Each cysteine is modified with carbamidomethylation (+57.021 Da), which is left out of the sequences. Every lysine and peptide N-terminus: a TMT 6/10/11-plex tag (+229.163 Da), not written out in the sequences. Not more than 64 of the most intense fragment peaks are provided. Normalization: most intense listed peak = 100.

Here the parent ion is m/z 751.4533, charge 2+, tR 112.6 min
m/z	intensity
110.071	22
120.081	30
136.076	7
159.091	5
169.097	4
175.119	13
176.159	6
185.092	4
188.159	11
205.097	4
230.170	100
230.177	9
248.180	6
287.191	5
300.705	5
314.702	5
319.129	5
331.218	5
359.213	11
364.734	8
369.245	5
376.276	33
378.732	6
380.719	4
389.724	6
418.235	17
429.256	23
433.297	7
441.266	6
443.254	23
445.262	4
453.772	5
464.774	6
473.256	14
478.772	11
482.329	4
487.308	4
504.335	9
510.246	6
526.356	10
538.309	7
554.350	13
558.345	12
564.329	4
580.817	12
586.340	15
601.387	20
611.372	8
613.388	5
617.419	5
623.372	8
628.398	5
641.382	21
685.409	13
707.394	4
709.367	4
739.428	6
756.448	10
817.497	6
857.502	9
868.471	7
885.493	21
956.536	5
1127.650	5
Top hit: ENLVAEIQK [0.99]
Modifications: only the fixed ones; Calculated mass: 1500.8917 Da; Intensity explained: 38%; Bonds covered: 8 of 8; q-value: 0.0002; Measured neutral mass: 1500.892 Da
Assignments:
110.071	22	n/a
120.081	30	n/a
136.076	7	n/a
159.091	5	n/a
169.097	4	n/a
175.119	13	n/a
176.159	6	n/a
185.092	4	n/a
188.159	11	n/a
205.097	4	n/a
230.170	100	whole tag
230.177	9	n/a
248.180	6	n/a
287.191	5	n/a
300.705	5	n/a
314.702	5	n/a
319.129	5	n/a
331.218	5	a1
359.213	11	b1
364.734	8	n/a
369.245	5	n/a
376.276	33	y1
378.732	6	n/a
380.719	4	n/a
389.724	6	n/a
418.235	17	n/a
429.256	23	n/a
433.297	7	n/a
441.266	6	n/a
443.254	23	n/a
445.262	4	a2
453.772	5	n/a
464.774	6	n/a
473.256	14	b2
478.772	11	n/a
482.329	4	n/a
487.308	4	y2-NH3
504.335	9	y2
510.246	6	n/a
526.356	10	n/a
538.309	7	n/a
554.350	13	n/a
558.345	12	a3
564.329	4	n/a
580.817	12	n/a
586.340	15	b3
601.387	20	n/a
611.372	8	n/a
613.388	5	n/a
617.419	5	y3
623.372	8	n/a
628.398	5	n/a
641.382	21	n/a
685.409	13	b4
707.394	4	n/a
709.367	4	n/a
739.428	6	n/a
756.448	10	b5
817.497	6	y5
857.502	9	n/a
868.471	7	n/a
885.493	21	b6
956.536	5	n/a
1127.650	5	n/a
Looks chimeric with: RLEQEAFGAADGDGTGAPSWRPQK, 4+, precursor 751.39. Ions: y3 601.387, b3 628.398, b6 956.536, y7 1127.650

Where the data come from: Sample source (organism): Sus scrofa domesticus. Recorded for this sample: material: lung tissue; tmt mix: control and hydrogen sulfide inhalation lung samples; fraction: fraction 4. The peptides result from digestion with trypsin. The spectra come from Orbitrap Fusion Lumos, and fragmentation was by HCD.